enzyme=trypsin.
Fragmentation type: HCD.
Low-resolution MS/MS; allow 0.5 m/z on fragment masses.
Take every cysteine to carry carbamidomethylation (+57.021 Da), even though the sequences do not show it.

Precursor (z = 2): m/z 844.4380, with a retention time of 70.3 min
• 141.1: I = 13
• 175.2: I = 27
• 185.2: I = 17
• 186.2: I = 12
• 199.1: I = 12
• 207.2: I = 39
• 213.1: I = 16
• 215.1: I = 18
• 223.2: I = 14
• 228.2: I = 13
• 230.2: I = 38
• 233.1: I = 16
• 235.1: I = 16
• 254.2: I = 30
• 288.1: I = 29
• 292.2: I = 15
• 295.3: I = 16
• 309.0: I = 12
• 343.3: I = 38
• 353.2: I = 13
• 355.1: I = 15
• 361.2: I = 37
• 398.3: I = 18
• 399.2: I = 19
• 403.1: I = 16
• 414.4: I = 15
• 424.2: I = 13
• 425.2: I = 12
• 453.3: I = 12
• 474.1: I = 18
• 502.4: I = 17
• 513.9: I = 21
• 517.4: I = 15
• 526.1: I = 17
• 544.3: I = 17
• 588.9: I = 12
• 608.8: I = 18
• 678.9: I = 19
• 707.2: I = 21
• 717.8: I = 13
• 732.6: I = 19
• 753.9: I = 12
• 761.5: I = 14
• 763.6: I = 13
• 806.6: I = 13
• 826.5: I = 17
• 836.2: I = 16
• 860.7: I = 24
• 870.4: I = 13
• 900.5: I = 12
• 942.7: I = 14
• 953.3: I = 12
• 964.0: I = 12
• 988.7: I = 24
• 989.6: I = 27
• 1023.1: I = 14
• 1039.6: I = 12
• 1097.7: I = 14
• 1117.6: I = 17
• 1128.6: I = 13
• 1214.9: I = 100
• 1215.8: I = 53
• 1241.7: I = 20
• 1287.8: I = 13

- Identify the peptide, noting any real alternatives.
  ITGAMPEGATATDLALR, high, 99%

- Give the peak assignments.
  y1 (175.2) | b2 (215.1) | b3-H2O (254.2) | y2 (288.1) | b4 (343.3) | b5 (474.1) | y8 (860.7) | y10 (988.7) | y11 (1117.6) | y12 (1214.9) | y12 isotope (1215.8)

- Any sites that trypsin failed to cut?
  No site was missed.

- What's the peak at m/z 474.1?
  The signal at m/z 474.1 is annotated b5: the first 5 residues (ITGAM), charge 1+.

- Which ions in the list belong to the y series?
  y1, y2, y8, y10, y11 and y12.